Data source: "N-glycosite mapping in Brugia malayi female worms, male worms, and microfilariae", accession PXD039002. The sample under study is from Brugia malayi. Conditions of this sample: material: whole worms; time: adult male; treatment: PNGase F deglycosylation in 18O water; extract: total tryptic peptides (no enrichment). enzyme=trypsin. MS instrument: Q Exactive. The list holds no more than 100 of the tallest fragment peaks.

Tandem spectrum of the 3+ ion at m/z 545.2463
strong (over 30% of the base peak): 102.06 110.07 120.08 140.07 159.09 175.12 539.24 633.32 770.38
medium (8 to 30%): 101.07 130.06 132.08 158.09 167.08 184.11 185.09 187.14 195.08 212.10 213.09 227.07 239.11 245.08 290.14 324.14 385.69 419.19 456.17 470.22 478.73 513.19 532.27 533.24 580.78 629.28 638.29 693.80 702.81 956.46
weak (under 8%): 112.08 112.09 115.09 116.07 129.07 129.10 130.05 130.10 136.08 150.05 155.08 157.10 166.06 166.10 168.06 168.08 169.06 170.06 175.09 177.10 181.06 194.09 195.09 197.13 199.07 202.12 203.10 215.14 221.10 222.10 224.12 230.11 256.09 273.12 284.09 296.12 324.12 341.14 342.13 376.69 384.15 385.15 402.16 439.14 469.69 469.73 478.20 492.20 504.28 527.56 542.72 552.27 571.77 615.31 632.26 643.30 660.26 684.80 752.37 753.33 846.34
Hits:
  QTEDGFWHTIEDR 0.99
Modified residues: none; Calculated monoisotopic mass: 1632.7168 Da; Share of listed intensity explained: 73%; Bonds covered: 12 of 12; Protein: Ubiquitin-like domain-containing protein (Bma-elb-1, A0A4E9F7E9); Protein positions: 60-72; Taxon: Brugia malayi
Annotation: a1 = 101.07, imm E = 102.06, imm H = 110.07, imm R-NH3 = 112.09, imm F = 120.08, y1-NH3 = 158.09, imm W = 159.09, y1 = 175.12, internal TI-CO = 187.14, internal TI-H2O = 197.13, a2 = 202.12, b2-H2O = 212.10, b2-NH3 = 213.09, internal TI = 215.14, internal HT-H2O = 221.10, internal ED-H2O = 227.07, b2 = 230.11, internal HT = 239.11, internal ED = 245.08, y2-NH3 = 273.12, y2 = 290.14, internal WH = 324.14, b3-H2O = 341.14, b3-NH3 = 342.13, y6-H2O(2+) = 376.69, y6(2+) = 385.69, y3-NH3 = 402.16, y3 = 419.19, b4-H2O = 456.17, y7-H2O(2+) = 469.73, y7-NH3(2+) = 470.22, y7(2+) = 478.73, b8-H2O(2+) = 492.20, b5-H2O = 513.19, y4 = 532.27, prec-H2O(3+) = 539.24, b9-H2O(2+) = 542.72, y8(2+) = 552.27, y9-H2O(2+) = 571.77, y9(2+) = 580.78, y5-H2O = 615.31, y10-H2O(2+) = 629.28, y5 = 633.32, y10(2+) = 638.29, b6-H2O = 660.26, y11-H2O(2+) = 693.80, y11(2+) = 702.81, y6-H2O = 752.37, y12(2+) = 753.33, y6 = 770.38, b7-H2O = 846.34, y7 = 956.46